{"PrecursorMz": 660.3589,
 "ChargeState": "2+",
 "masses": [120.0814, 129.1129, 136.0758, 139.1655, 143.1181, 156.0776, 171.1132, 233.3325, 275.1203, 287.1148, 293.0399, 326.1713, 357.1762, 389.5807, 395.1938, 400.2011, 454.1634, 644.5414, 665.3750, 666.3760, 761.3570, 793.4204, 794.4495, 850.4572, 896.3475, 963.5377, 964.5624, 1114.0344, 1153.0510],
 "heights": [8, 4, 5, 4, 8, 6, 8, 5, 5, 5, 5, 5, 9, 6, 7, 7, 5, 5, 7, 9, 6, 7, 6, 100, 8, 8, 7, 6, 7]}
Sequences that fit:
  GLADIGGAPVFFR, 90%
PTMs: none; Formula: C62H94N16O16; Theoretical neutral mass: 1318.7034 Da; Cleavages seen: 4 of 12; Neutral mass: 1318.703 Da; Residues the ladder does not order: G1-L2, A3-D4, G6-A8, P9-R13
Fragment annotation: 120.0814: Imm-F, 129.1129: Imm-R, 143.1181: a2, 171.1132: b2, 357.1762: b4, 665.3750: y5, 850.4572: y8, 963.5377: y9

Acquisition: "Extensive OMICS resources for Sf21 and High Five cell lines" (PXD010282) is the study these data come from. Organisms in this study: Spodoptera frugiperda and Trichoplusia ni. Conditions of this sample: strain: High Five; material: cells; extract: tryptic peptides, high pH reversed-phase prefractionated; method: MaxQuant Andromeda peak list, HCD FTMS. The protease here was trypsin. The software merged each recognised isotope cluster into one peak at charge 1.